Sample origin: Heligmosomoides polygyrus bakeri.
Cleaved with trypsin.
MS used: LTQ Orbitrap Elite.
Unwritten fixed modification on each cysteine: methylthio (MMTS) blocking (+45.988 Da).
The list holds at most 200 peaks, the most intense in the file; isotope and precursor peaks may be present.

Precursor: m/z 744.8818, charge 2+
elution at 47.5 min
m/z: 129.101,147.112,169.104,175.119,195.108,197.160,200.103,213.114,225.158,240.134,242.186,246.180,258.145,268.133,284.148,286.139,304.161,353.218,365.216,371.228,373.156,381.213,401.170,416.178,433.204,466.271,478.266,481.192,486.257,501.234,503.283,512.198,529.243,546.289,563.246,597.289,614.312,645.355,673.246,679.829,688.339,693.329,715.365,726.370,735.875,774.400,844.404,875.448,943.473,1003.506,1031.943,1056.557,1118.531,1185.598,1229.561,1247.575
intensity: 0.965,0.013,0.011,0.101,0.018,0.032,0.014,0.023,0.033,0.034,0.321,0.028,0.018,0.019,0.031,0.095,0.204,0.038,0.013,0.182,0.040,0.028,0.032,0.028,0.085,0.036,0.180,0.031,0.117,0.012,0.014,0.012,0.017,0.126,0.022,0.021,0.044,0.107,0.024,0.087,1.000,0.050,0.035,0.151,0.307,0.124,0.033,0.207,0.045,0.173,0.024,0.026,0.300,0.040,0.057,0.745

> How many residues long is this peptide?
Length: 12 residues.

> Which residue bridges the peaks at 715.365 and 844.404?
Subtraction gives 129.039, which matches the residue mass of glutamate (E) (129.043).

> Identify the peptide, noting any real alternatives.
IKEDQTEVLEER
How sure: confident, 99%

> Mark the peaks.
y11 2+ = 688.339, y10 = 1247.575, b2 = 242.186, precursor-H2O 2+ = 735.875, y9 = 1118.531, y7 = 875.448, y2 = 304.161, b3 = 371.228, y8 = 1003.506, y4 = 546.289, y6 = 774.400, b4 = 486.257, y5 = 645.355, y1 = 175.119, y11-NH3 2+ = 679.829, y3 = 433.204, y10-H2O = 1229.561, b8 = 943.473, b5 = 614.312, b10 = 1185.598, b3-H2O = 353.218, b6 = 715.365, int KE-H2O = 240.134, b2-NH3 = 225.158, b7 = 844.404, y3-NH3 = 416.178, b9 = 1056.557, b5-NH3 = 597.289, int KE = 258.145, int KEDQ = 501.234